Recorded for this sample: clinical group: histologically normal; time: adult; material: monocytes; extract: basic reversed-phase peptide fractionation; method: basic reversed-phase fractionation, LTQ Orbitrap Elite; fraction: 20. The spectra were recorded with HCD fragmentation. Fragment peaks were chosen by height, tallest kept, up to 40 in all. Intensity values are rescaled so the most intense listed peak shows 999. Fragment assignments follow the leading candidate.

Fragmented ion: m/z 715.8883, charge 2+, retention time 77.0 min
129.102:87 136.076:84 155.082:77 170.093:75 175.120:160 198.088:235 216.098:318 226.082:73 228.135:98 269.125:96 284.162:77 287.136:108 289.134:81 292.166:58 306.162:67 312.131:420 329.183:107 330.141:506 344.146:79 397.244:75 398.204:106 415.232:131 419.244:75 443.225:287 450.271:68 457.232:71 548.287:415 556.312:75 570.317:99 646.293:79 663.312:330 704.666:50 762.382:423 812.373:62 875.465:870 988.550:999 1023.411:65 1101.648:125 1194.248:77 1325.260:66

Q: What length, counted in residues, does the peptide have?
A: Peptide length = 12 residues.

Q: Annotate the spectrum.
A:
175.120: y1 +R
306.162: y2 +M
419.244: y3 +I
548.287: y4 +E
663.312: y5 +D
762.382: y6 +V
875.465: y7 +L
988.550: y8 +L
216.098: b2 +[+43.0058]-AT
330.141: b3 +N
443.225: b4 +I
556.312: b5 +L
289.134: y2-17
646.293: y5-17
198.088: b2-18
312.131: b3-18
415.232: a4
228.135: NI internal
329.183: TNI internal
344.146: VDE internal
457.232: LVDE internal

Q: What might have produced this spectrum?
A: [+43.0058]-ATNILLVDEIMR, probability 99%

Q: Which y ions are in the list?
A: y1, y2, y3, y4, y5, y6, y7 and y8.

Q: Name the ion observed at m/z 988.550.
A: mz=988.550; ion=y8; description=the last 8 residues (LLVDEIMR), charge 1+

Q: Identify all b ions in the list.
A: b2, b3, b4 and b5.

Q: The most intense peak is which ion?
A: Identity of m/z 988.550: y8 - the last 8 residues (LLVDEIMR), charge 1+.